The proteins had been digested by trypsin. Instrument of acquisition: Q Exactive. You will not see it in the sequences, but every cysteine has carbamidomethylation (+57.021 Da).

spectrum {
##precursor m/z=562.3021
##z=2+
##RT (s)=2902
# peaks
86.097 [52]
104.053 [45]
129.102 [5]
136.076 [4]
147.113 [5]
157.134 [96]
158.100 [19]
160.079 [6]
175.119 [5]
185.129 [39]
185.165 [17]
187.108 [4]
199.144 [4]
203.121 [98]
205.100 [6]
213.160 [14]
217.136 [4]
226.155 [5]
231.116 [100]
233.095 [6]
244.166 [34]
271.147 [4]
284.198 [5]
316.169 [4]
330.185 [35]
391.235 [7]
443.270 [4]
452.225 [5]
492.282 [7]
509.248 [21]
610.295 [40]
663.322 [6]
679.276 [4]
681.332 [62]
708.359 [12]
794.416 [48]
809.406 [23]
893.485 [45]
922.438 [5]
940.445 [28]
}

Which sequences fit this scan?
MVVLATGGYGR
Posterior probability: 0.99

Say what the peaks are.
mz,ion
86.097,imm. L/I
104.053,imm. M
136.076,imm. Y
157.134,internal LA-CO
175.119,y(1)
185.129,internal LA
185.165,internal VL-CO
199.144,internal VV
203.121,a(2)
213.160,internal VL
231.116,b(2)
284.198,internal VLA
330.185,b(3)
443.270,b(4)
452.225,y(4)
509.248,y(5)
610.295,y(6)
663.322,y(7)-H2O
681.332,y(7)
794.416,y(8)
893.485,y(9)

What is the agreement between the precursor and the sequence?
A theoretical m/z of 562.3001 puts the error at +3.6 ppm.